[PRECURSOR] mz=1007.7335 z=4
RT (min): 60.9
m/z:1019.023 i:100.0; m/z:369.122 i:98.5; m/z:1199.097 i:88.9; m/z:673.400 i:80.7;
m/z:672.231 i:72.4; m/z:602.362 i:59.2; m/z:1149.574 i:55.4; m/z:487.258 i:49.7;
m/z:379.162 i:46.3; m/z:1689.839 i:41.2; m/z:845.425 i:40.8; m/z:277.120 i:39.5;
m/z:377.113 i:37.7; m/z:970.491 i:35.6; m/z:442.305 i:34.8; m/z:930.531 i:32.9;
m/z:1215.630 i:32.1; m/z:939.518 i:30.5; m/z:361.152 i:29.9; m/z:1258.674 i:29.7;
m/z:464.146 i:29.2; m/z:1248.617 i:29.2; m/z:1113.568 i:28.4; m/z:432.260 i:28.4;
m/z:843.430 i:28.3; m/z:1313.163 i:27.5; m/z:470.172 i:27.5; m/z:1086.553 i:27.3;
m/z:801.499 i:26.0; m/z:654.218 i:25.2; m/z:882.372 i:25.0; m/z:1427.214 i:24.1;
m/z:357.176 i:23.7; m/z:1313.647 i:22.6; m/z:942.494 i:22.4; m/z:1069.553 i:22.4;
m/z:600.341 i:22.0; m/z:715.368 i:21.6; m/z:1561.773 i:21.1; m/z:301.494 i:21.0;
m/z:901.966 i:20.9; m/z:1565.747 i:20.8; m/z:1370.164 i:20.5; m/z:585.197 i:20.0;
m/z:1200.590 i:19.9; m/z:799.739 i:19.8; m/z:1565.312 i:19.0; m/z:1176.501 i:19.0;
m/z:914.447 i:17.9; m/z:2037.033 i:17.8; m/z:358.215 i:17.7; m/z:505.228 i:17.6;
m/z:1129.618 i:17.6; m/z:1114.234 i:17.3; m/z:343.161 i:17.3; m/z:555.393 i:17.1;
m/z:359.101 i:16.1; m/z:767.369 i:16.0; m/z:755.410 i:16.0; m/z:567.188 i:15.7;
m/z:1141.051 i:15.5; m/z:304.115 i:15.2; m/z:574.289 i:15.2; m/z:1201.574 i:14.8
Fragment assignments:
mz,ion
432.260,y4
602.362,y6 +GI
673.400,y7 +A
801.499,y8 +K
930.531,y9 +E
1129.618,y11 +AQ
1258.674,y12 +E
1561.773,y15 +STD
1689.839,y17 +GA
845.425,y17^2
901.966,y18^2 +L
970.491,y19^2 +H
2037.033,y20 +P
1019.023,y20^2
1069.553,y21^2 +T
1149.574,y22^2 +C[+57.0215]
1199.097,y23^2 +V
799.739,y23^3
1248.617,y24^2 +V
1370.164,y26^2 +DQ
1113.568,y31^3
1176.501,b10
1141.051,y22-NH3^2
369.122,b3-H2O
470.172,b4-H2O
585.197,b5-H2O
672.231,b6-H2O
882.372,b8-H2O
277.120,int(FE)
304.115,int(TDS)
343.161,int(DQV)
357.176,int(LDQ)
358.215,int(PLF)
359.101,int(C[+57.0215]TD-H2O)
361.152,int(VC[+57.0215]T)
377.113,int(C[+57.0215]TD)
464.146,int(C[+57.0215]TDS)
487.258,int(PLFE)
505.228,int(FELD)
600.341,int(PLFEL)
715.368,int(PLFELD)
Peptide call: EPC[+57.0215]TDSPLFELDQVVC[+57.0215]TPHLGASTDEAQEKAGISVAR
Confidence: almost certain, 99%
Next best: none
Modifications: carbamidomethylation on C3 and carbamidomethylation on C16 | Chemical formula: C170H271N47O62S2 | Mass error: +2.7 ppm | Explained intensity: 73% | Bonds covered: 19 of 36 | Measured neutral mass: 4026.905 Da | Order taken from the database: E1-S6, P7-E10, D12-Q13, G21-A22, S23-D25, A27-Q28, G32-I33, S34-R37

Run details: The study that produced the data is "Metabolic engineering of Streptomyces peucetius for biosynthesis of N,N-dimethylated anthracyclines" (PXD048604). organism=Streptomyces peucetius subsp. caesius. Digest: trypsin. How were the spectra acquired? On Q Exactive HF, using HCD.